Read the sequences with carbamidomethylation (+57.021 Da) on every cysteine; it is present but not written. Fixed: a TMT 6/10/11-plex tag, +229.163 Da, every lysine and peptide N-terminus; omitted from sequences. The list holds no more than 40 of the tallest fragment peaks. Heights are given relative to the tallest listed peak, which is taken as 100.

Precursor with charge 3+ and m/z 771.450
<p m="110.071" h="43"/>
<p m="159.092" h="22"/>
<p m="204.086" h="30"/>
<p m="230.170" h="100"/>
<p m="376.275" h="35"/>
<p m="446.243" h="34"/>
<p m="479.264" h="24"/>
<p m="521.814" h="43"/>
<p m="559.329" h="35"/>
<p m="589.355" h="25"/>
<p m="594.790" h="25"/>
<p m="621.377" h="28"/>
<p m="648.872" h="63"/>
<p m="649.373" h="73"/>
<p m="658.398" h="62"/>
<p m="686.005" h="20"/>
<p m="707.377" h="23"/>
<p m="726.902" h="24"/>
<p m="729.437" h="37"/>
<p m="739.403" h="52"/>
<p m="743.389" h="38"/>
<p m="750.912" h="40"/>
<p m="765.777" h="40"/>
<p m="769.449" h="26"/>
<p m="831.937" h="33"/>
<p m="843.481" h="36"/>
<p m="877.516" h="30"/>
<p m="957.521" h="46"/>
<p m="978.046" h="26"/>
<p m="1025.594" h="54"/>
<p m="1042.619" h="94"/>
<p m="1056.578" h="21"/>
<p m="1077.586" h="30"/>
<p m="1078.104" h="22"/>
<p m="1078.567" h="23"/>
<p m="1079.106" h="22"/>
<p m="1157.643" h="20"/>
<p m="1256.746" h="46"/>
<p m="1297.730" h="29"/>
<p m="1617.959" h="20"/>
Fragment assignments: 376.275 = y1, 1042.619 = y7, 521.814 = y7++, 1256.746 = y9, 877.516 = y14++, 446.243 = b2, 559.329 = b3, 658.398 = b4, 729.437 = b5, 843.481 = b6, 957.521 = b7, 1056.578 = b8, 1157.643 = b9, 1025.594 = y7-NH3, 765.777 = precursor-NH3+++, 230.170 = tag ion
Sequence: SELVANNVTLPVGEQRK - 99%
Modified residues: only the fixed ones
Calculated monoisotopic mass: 2311.3265 Da
Bonds covered: 10 of 16
From protein: Thymopoietin (TMPO, A0ABI7Z603)
Position in protein: 18-34
Taxon: Felis catus

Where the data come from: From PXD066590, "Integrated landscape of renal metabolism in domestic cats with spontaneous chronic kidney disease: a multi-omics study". The sample under study is from Felis catus. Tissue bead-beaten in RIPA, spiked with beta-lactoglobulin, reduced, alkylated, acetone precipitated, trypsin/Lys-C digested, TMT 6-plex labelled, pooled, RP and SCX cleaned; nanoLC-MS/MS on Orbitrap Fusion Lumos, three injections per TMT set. Peptides were produced with trypsin as the protease. The data come from Orbitrap Fusion Lumos.